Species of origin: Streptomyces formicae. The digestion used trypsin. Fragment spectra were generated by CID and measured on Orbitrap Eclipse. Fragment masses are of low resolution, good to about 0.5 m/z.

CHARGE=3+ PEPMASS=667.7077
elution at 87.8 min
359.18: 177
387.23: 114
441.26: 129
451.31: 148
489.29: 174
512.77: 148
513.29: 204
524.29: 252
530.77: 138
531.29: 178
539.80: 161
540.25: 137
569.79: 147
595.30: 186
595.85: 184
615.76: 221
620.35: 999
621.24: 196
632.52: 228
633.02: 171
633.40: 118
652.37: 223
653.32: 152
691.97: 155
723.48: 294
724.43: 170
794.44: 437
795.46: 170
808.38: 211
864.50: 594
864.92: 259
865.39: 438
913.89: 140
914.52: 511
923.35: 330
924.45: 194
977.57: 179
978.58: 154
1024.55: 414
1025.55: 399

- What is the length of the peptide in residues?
  15 residues.

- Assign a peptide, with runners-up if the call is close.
  * [+304.2071]-SEVPFITEAAQHLVR (confident)

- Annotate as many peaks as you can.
  387.23  y3
524.29  y4
652.37  y5
723.48  y6
794.44  y7
1024.55  y9
512.77  y9++
569.79  y10++
620.35  b3
977.57  b6
539.80  b7++
808.38  b12++
864.92  b13++
913.89  b14++
530.77  b7-H2O++
595.30  b8-H2O++
621.24  b3 isotope
724.43  y6 isotope
795.46  y7 isotope

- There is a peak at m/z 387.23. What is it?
  The peak at m/z 387.23 is y3: the last 3 residues (LVR), charge 1+.

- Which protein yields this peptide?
  Polyprenyl synthetase family protein (J4032_03425, A0ABY3WDP4), residues 37 to 51 (shared; other genes: 1).